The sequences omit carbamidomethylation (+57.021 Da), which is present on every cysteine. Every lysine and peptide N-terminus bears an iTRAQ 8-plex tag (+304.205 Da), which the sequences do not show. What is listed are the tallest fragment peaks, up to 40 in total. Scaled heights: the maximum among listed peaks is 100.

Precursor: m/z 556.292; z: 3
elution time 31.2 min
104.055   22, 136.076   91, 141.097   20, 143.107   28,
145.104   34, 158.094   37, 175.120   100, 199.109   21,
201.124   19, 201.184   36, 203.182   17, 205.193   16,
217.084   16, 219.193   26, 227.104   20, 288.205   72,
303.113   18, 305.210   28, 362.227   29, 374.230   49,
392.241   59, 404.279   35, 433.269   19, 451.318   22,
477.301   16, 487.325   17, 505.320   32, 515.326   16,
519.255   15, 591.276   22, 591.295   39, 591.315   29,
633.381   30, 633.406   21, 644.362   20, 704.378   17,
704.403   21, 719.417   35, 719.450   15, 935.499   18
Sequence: TALEMVQAAGTDR (confidence 65%); else something else (confidence 35%)
Ions assigned:
104.055   22 (imm M), 136.076   91 (?), 141.097   20 (?), 143.107   28 (?),
145.104   34 (?), 158.094   37 (y1-NH3), 175.120   100 (y1), 199.109   21 (?),
201.124   19 (?), 201.184   36 (?), 203.182   17 (?), 205.193   16 (?),
217.084   16 (?), 219.193   26 (?), 227.104   20 (?), 288.205   72 (?),
303.113   18 (?), 305.210   28 (?), 362.227   29 (?), 374.230   49 (?),
392.241   59 (?), 404.279   35 (?), 433.269   19 (?), 451.318   22 (?),
477.301   16 (b2), 487.325   17 (?), 505.320   32 (?), 515.326   16 (?),
519.255   15 (y5), 591.276   22 (?), 591.295   39 (?), 591.315   29 (?),
633.381   30 (?), 633.406   21 (?), 644.362   20 (?), 704.378   17 (?),
704.403   21 (?), 719.417   35 (b4), 719.450   15 (?), 935.499   18 (?)

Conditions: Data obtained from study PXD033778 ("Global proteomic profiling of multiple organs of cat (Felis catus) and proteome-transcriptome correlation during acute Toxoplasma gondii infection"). Sample source (organism): Felis catus. Tissue lysed in urea/thiourea, trypsin digestion, 8-plex iTRAQ labelling, SCX into 20 fractions, nanoLC on C18, TripleTOF 5600 data-dependent acquisition. Sample conditions: time: 7 days post-infection. Cleavage enzyme: trypsin. The instrument used was TripleTOF 5600.